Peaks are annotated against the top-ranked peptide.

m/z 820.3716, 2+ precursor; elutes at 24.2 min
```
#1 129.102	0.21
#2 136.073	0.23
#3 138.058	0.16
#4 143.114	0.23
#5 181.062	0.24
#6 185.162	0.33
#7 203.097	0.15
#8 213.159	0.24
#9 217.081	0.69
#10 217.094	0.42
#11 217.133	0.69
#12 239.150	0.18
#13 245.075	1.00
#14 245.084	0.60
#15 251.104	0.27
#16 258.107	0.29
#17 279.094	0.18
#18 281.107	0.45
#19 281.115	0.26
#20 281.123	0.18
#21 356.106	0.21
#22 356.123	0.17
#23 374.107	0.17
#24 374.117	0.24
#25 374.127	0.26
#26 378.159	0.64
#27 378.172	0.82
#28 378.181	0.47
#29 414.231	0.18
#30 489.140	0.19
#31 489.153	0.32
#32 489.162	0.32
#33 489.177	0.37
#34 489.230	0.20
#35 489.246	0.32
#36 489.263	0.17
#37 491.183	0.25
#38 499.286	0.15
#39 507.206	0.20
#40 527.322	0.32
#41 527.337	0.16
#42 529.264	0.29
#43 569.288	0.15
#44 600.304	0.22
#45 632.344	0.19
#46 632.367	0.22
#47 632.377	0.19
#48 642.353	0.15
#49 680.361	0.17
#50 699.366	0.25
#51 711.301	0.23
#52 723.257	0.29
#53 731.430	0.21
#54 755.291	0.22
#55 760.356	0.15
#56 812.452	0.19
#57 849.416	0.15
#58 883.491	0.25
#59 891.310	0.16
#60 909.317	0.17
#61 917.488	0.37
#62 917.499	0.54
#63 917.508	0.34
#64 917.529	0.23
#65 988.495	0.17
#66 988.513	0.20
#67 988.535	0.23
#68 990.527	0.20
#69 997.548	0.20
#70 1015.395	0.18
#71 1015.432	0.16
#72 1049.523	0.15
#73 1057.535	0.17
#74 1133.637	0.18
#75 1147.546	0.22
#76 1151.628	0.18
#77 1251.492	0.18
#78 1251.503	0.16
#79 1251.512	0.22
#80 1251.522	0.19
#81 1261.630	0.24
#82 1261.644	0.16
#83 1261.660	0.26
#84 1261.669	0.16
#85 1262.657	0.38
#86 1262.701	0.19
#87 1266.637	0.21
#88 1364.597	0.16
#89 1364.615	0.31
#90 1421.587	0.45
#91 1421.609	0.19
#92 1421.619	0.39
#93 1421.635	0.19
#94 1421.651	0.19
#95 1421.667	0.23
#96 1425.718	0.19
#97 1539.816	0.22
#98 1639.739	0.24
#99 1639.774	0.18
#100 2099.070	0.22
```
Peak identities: 632.37 y(6), 731.43 y(7), 917.50 y(9), 988.54 y(10), 1266.64 y(12), 245.08 b(2), 374.12 b(3), 489.14 b(4), 723.26 b(6), 909.32 b(8), 1251.50 b(11), 1364.60 b(12), 1421.61 b(13), 711.30 b(13)++, 356.11 b(3)-H2O, 891.31 b(8)-H2O, 217.08 a(2), 1639.74 parent, 258.11 int(AGE), 136.07 Y immonium
Possible peptides: {"DEEDYAGEVKDLGLS": "99%"}
Mods: none
Formula: C69H106N16O30
Monoisotopic mass: 1638.7261 Da
Intensity explained: 22%
From protein: Protein disulfide-isomerase A4 (PDIA4, P13667)
Measured neutral mass: 1638.729 Da
Order not shown by the fragments: D1-E2, G7-E8, K10-D11, L14-S15

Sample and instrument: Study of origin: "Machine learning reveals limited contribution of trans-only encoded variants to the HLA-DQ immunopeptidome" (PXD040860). The origin of the sample is Homo sapiens. Conditions of this sample: run type: fraction series; strain: IHW09090; material: HLA-homozygous B lymphoblastoid cells; medium: RPMI with 15% fetal bovine serum and sodium pyruvate; extract: HLA-DQ-bound peptides (SPVL3 antibody affinity eluate); fraction: RP-HPLC fraction 21. Enzyme: none (no digestion step). The measurements were made on TripleTOF 5600.